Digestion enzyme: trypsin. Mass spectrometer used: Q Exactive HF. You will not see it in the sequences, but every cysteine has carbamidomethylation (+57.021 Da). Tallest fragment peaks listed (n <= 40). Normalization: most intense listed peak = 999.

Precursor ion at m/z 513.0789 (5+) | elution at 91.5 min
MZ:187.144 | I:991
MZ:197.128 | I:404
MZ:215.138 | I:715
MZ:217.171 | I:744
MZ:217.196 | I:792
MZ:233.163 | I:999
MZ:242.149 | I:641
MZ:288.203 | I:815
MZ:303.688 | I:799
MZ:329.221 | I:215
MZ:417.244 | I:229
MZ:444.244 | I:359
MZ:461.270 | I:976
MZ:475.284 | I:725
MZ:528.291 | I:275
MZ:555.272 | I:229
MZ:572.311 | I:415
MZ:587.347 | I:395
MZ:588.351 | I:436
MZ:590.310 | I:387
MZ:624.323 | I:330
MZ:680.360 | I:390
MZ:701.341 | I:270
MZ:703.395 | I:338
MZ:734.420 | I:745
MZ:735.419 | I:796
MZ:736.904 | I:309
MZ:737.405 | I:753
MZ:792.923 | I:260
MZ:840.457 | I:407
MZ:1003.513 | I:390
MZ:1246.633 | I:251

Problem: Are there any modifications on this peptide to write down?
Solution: No, none.

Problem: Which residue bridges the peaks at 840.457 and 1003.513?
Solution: The step is 163.056; tyrosine (Y) has residue mass 163.063 and matches it.

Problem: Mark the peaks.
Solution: {"y4": 475.284, "y5 +D": 590.310, "y6 +L": 703.395, "y7 +H": 840.457, "y8 +Y": 1003.513, "y10 +DK": 1246.633, "y11^2 +I": 680.360, "y12^2 +L": 736.904, "b3 +KLS": 329.221, "b4 +D": 444.244, "b6 +QE": 701.341, "b5-17": 555.272}

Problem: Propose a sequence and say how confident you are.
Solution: KLSDQEFLQLIDKYHLDSQLK
Conf.: 99%

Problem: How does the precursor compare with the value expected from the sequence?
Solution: Against the calculated m/z of 513.0780, the error is +1.7 ppm.

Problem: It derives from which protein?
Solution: bis(5'-nucleosyl)-tetraphosphatase (symmetrical) (yqeK, A0AAX1K272), residues 63 to 83.